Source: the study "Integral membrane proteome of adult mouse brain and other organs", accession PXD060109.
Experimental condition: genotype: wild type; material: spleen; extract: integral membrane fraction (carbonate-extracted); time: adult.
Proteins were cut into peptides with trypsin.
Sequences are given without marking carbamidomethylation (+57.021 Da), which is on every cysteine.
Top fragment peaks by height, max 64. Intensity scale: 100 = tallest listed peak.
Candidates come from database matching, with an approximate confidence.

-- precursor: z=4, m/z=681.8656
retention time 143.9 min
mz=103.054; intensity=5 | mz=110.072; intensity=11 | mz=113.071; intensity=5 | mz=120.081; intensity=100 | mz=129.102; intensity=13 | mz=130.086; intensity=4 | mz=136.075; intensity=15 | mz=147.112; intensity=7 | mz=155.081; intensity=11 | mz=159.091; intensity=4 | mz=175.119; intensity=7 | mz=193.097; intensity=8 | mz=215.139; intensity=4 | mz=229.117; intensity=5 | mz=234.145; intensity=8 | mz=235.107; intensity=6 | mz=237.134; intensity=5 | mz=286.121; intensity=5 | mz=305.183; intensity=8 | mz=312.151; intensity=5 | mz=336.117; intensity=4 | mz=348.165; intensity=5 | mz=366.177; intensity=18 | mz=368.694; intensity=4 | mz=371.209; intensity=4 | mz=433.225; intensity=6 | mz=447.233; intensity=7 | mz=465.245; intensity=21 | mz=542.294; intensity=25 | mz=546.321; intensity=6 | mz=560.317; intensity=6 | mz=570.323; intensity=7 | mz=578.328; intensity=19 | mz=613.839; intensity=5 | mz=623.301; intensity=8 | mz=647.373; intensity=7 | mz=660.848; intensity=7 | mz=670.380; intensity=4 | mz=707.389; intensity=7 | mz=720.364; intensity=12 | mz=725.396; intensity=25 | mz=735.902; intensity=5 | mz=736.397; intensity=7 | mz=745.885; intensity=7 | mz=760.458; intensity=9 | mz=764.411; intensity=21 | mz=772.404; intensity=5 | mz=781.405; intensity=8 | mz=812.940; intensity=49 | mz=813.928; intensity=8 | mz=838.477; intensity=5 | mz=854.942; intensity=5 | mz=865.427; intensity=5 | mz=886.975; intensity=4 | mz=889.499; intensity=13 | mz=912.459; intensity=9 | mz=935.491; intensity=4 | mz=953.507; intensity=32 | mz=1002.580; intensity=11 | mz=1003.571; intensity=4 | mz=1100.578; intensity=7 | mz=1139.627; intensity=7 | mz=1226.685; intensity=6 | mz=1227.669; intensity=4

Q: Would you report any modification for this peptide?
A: No modifications to list.

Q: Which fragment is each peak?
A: Imm-H at 110.07 | Imm-F at 120.08 | y1-H2O at 129.10 | y1-NH3 at 130.09 | y1 at 147.11 | internal-PG at 155.08 | internal-LT at 215.14 | b2 at 229.12 | y2 at 234.15 | internal-VH at 237.13 | internal-PGM at 286.12 | y3 at 305.18 | b3-H2O at 348.17 | b3 at 366.18 | b4-H2O at 447.23 | b4 at 465.25 | y15(3+) at 542.29 | y5 at 546.32 | b5-H2O at 560.32 | y10(2+) at 570.32 | b5 at 578.33 | y11(2+) at 613.84 | y6 at 647.37 | y12(2+) at 670.38 | b6-H2O at 707.39 | b6 at 725.40 | y13(2+) at 735.90 | y13(2+)+i at 736.40 | y7 at 760.46 | y14(2+) at 764.41 | y15(2+) at 812.94 | b7 at 838.48 | y8 at 889.50 | b8-H2O at 935.49 | b8 at 953.51 | y9 at 1002.58 | b9 at 1100.58 | y10 at 1139.63 | y11 at 1226.69

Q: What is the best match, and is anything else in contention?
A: EVHVLFLDFPGMLSHLELTLQASK, secure

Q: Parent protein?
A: Endoglin (Eng, Q63961), residues 64 to 87.

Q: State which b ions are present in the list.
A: b2, b3, b4, b5, b6, b7, b8 and b9.

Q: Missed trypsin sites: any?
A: No missed cleavages.